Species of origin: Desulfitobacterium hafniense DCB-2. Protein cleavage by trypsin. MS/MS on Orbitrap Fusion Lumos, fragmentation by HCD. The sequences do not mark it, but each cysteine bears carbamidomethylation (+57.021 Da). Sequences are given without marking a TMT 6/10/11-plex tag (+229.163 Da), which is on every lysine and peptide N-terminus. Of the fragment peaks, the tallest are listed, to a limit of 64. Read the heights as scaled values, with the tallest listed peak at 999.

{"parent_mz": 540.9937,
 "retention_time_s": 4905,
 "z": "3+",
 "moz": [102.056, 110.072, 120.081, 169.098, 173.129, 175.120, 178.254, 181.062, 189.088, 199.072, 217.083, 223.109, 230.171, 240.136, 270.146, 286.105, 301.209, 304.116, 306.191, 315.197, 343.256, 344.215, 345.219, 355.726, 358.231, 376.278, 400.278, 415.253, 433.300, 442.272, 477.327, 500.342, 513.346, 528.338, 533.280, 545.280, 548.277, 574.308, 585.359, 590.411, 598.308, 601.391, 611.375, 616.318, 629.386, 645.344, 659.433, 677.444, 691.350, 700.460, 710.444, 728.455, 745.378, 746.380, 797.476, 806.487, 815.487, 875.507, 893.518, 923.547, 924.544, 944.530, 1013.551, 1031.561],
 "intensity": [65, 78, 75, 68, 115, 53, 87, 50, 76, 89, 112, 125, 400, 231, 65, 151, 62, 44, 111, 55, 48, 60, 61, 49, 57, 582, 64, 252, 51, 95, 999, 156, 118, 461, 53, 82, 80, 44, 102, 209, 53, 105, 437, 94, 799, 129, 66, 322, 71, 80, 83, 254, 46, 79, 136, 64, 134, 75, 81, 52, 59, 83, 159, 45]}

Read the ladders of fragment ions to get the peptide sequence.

The precursor is at m/z 540.9937, its charge is 3+, and its neutral mass is 1619.959 Da.

y ladder as read from the C-terminus, with water plus a proton (19.018) as the base:
y1 376.278: +357.260 = K(+229.16)
y2 477.327: +101.049 = T
y3 590.411: +113.084 = L/I
y4 677.444: +87.033 = S
y5 806.487: +129.043 = E
y6 893.518: +87.031 = S
Going from the last y ion to the whole peptide (MH+): 727.45 = a stretch of undetermined residues

For the b series, read from the N-terminus and start from a proton (1.007):
b1 301.209: +300.202 = A with the terminal +229.16
b2 358.231: +57.022 = G
b3 415.253: +57.022 = G
b4 528.338: +113.085 = L/I
b5 629.386: +101.048 = T
b6 728.455: +99.069 = V
b7 815.487: +87.032 = S
b8 944.530: +129.043 = E
b9 1031.561: +87.031 = S
How far from the last b ion to MH+ minus water? 571.39 = a stretch of undetermined residues

The match is AGGLTVSESLTK (calculated mass 1619.950 Da). The masses do not tell L from I, so that choice is not read from the ladders.

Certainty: 99%
Ions assigned: {"102.056": "imm E", "189.088": "internal SE-CO", "199.072": "internal SE-H2O", "217.083": "internal SE", "230.171": "intact tag", "286.105": "internal SES-H2O", "301.209": "b1", "304.116": "internal SES", "358.231": "b2", "376.278": "y1", "415.253": "b3", "477.327": "y2", "500.342": "a4", "528.338": "b4", "590.411": "y3", "601.391": "a5", "611.375": "b5-H2O", "629.386": "b5", "659.433": "y4-H2O", "677.444": "y4", "700.460": "a6", "710.444": "b6-H2O", "728.455": "b6", "797.476": "b7-H2O", "806.487": "y5", "815.487": "b7", "875.507": "y6-H2O", "893.518": "y6", "944.530": "b8", "1013.551": "b9-H2O", "1031.561": "b9"}